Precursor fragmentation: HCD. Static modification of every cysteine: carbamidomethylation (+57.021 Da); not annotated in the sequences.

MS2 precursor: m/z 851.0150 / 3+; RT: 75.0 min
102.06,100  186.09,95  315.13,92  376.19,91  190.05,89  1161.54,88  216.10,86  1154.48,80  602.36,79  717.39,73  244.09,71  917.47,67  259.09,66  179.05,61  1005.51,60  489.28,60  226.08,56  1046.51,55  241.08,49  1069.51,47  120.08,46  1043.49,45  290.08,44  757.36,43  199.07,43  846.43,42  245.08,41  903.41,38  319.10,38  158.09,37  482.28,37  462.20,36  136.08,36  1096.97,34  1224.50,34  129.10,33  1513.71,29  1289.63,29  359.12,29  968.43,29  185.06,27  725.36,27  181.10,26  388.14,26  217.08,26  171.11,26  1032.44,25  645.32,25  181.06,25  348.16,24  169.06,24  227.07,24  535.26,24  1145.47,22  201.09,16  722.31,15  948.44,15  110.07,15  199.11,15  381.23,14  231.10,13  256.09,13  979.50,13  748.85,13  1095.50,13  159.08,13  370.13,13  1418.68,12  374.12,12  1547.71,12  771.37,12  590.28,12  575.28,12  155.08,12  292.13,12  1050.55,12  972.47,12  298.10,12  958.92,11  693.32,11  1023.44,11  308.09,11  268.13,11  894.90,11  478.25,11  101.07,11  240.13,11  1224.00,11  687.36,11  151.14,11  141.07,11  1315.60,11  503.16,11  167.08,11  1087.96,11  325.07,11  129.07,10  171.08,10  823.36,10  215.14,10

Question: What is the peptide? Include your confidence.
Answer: NEDEEEEEEEKDEAEDLLGRGS 90%

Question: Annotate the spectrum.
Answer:
E immonium 102.06
a2 216.10
b2-H2O 226.08
b2-NH3 227.07
b2 244.09
b3 359.12
internal-EEE-H2O 370.13
internal-EDE 374.12
y4 376.19
internal-EEE 388.14
y5 489.28
internal-EDEE 503.16
y6 602.36
y12(2+) 645.32
y7 717.39
y8 846.43
y16-NH3(2+) 894.90
y16(2+) 903.41
y9 917.47
y17-H2O(2+) 958.92
y18-H2O(2+) 1023.44
y18(2+) 1032.44
y10 1046.51
y19-H2O(2+) 1087.96
y19(2+) 1096.97
y20-H2O(2+) 1145.47
y20(2+) 1154.48
y11 1161.54
y12 1289.63
y13 1418.68
y14 1547.71

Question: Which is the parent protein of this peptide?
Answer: FACT complex subunit SPT16 (SUPT16H, Q9Y5B9), residues 434 to 455.